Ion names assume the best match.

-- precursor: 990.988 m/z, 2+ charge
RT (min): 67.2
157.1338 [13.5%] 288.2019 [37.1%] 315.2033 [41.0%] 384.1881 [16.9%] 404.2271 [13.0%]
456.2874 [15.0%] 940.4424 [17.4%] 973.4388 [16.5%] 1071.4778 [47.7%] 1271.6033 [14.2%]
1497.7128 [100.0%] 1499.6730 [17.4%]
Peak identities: y2 +LR 288.20, y8 940.44, y9 +M 1071.48, y11 +TV 1271.60, y13 +PE 1497.71, a2 157.13
Candidate sequences:
* AILGEPETVMSFTSDDLR [0.90]
Elemental formula: C85H137N21O31S; Calculated monoisotopic mass: 1979.9510 Da; Bond coverage: 5 of 17; From protein: Processing protease (BruAb1_0505, Q57EN8); Position in protein: 156-173; Measured neutral mass: 1979.961 Da

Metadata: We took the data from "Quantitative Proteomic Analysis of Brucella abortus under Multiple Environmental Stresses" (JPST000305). The sample is from Brucella abortus. Experimental condition: strain: 104-M; material: cells. Peptides were produced with trypsin as the protease. The measurements were made on Q Exactive.